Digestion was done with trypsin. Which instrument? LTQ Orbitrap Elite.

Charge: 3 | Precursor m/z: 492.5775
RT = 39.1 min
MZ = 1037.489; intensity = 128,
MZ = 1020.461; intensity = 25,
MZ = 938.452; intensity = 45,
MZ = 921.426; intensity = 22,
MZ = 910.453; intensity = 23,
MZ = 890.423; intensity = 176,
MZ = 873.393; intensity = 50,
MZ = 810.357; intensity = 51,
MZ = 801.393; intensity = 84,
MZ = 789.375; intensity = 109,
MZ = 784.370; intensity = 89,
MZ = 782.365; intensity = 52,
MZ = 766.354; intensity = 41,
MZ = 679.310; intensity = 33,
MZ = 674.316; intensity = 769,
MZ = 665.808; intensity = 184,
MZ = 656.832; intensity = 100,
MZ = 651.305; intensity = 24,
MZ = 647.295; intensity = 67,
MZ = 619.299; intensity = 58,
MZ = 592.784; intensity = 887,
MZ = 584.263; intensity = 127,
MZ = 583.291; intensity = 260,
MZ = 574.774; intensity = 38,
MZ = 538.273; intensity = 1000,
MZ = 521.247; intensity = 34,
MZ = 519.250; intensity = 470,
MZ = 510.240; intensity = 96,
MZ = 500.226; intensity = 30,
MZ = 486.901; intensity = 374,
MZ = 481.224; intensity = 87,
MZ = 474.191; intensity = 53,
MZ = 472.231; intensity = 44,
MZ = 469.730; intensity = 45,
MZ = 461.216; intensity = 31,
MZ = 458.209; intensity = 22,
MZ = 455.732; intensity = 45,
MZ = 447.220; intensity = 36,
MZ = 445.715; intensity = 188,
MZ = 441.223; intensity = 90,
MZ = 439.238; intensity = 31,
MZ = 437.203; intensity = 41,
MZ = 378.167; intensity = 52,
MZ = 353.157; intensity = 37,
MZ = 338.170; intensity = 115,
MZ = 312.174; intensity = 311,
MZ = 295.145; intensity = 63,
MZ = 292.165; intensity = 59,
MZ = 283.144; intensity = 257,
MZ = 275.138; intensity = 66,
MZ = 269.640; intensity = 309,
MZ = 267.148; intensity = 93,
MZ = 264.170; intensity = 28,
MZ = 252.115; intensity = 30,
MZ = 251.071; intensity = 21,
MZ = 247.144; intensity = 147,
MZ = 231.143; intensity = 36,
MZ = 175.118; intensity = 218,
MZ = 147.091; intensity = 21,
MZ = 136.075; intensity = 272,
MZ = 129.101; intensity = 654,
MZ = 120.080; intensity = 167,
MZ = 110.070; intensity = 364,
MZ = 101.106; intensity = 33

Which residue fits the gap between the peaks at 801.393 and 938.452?
Gap: 137.059 | Match: histidine (H) | Residue mass: 137.059

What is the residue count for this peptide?
A total of 11 residues.

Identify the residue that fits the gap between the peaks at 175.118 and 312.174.
The peaks are 137.056 apart, matching histidine (H) with residue mass 137.059.

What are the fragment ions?
m/z 101.11: a1
m/z 110.07: imm(H)
m/z 120.08: imm(F)
m/z 136.08: imm(Y)
m/z 175.12: y1
m/z 264.17: a2
m/z 267.15: internal FF-CO
m/z 269.64: y4²⁺
m/z 275.14: b2-NH3
m/z 292.17: b2
m/z 295.15: internal FF
m/z 312.17: y2
m/z 338.17: y5²⁺
m/z 353.16: internal TNH
m/z 437.20: y7-NH3²⁺
m/z 439.24: b3
m/z 441.22: y3
m/z 445.72: y7²⁺
m/z 458.21: internal YFF
m/z 461.22: b7-NH3²⁺
m/z 469.73: b7²⁺
m/z 486.90: precursor-NH3³⁺
m/z 500.23: internal FTNH
m/z 510.24: y8-H2O²⁺
m/z 519.25: y8²⁺
m/z 521.25: y4-NH3
m/z 538.27: y4
m/z 592.78: y9²⁺
m/z 651.31: b10²⁺
m/z 665.81: y10-NH3²⁺
m/z 674.32: y10²⁺
m/z 784.37: b6-NH3
m/z 789.38: y6
m/z 801.39: b6
m/z 873.39: y7-NH3
m/z 890.42: y7
m/z 910.45: a7
m/z 921.43: b7-NH3
m/z 938.45: b7
m/z 1020.46: y8-NH3
m/z 1037.49: y8

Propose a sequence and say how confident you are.
- KYFFTNHPEHR (prob. 99%)

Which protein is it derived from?
GLOBIN domain-containing protein (HPBE_LOCUS14590, A0A183G0G6), residues 52 to 62; number of other genes with the same peptide: 2.

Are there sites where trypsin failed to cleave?
The enzyme failed to cut after K1, giving a count of 1.